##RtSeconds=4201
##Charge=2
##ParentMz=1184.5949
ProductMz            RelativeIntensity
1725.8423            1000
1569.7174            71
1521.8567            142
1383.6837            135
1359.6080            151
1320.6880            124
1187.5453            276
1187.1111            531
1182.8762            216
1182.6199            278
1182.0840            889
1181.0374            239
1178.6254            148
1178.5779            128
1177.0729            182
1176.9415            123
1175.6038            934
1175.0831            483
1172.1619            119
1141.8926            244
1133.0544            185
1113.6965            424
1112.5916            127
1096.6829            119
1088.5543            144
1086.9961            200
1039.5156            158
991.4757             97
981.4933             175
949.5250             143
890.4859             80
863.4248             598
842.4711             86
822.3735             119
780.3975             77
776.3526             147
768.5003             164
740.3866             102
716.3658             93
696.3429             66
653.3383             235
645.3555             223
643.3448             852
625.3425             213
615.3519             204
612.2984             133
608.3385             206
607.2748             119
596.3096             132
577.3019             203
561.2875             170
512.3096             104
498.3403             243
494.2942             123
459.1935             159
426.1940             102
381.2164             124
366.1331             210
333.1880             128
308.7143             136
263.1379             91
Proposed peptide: TPSLLMPPTPIM(ox)C(cam)GGDWPLLR, probability 90%
Formula: C106H170N26O29S3; Precursor mass error: -1.5 ppm; Precursor neutral mass: 2367.175 Da
Annotated peaks: y4 at 498.34; y15 at 1725.84; y15++ at 863.42; b5 at 512.31; b6 at 643.34; b7 at 740.39; b15 at 1569.72; b4-H2O at 381.22; b5-H2O at 494.29; b6-H2O at 625.34; a6 at 615.35; prec-H2O++ at 1175.60

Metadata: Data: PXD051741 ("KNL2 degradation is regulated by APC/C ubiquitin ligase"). The sample was obtained from Arabidopsis thaliana. Sample conditions: extract: IgG bead affinity purification, in-gel tryptic digest. The proteins underwent trypsin digestion. The mass spectrometer used for acquisition was maXis.